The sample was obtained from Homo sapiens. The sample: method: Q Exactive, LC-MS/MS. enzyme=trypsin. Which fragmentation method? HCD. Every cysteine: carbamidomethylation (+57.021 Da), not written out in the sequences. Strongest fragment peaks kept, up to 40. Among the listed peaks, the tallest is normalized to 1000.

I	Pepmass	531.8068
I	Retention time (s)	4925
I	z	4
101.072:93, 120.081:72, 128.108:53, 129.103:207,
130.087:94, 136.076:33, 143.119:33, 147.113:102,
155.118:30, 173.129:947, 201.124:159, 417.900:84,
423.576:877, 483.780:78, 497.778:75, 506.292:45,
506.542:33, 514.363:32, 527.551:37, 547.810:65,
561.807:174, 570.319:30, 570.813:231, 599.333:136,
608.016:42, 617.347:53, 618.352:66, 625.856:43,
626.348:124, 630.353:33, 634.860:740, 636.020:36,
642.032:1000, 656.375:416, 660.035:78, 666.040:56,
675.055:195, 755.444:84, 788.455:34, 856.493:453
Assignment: TVAVRTLDPERLGREGVQK (confidence 90%)
Molecular formula: C90H158N30O29
Calculated monoisotopic mass: 2123.1811 Da
Precursor mass error: +8.0 ppm
Share of listed intensity explained: 74%
Bond coverage: 6 of 18
Marked peaks: 642.032 [y17+++] | 173.129 [a2+] | 423.576 [y11+++] | 634.860 [y11++] | 856.493 [b8+] | 129.103 [y1-H2O+] | 675.055 [y18+++] | 201.124 [b2+] | 626.348 [y11-NH3++] | 147.113 [y1+] | 130.087 [y1-NH3+] | 101.072 [Imm-Q] | 660.035 [b18+++] | 618.352 [y16+++] | 617.347 [b17+++] | 625.856 [y11-H2O++] | 527.551 [parent-NH3++++] | 506.542 [y18++++]